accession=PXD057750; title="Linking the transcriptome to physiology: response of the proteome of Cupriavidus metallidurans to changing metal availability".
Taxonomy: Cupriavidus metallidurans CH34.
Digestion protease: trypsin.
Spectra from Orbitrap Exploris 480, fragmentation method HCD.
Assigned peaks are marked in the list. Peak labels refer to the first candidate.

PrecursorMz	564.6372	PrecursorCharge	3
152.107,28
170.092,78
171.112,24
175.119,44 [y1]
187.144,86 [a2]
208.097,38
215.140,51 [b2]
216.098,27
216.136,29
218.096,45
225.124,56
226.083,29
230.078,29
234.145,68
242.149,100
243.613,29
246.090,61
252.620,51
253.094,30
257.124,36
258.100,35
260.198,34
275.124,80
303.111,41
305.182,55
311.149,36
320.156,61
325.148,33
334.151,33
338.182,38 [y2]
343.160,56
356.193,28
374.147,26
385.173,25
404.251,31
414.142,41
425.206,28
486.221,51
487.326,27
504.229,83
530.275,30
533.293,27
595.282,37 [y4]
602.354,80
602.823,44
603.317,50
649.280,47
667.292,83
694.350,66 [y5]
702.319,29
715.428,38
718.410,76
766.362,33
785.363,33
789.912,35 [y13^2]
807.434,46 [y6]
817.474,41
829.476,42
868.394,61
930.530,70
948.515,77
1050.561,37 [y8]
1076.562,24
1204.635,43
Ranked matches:
1) LTGLEQDKIVQEYR, 99%
Calculated mass: 1690.8890 Da
Explained intensity: 15%
Backbone bonds with an ion: 8 of 13
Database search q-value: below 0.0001
Protein: DNA gyrase subunit A (gyrA, Q1LQH7)
Species: Cupriavidus metallidurans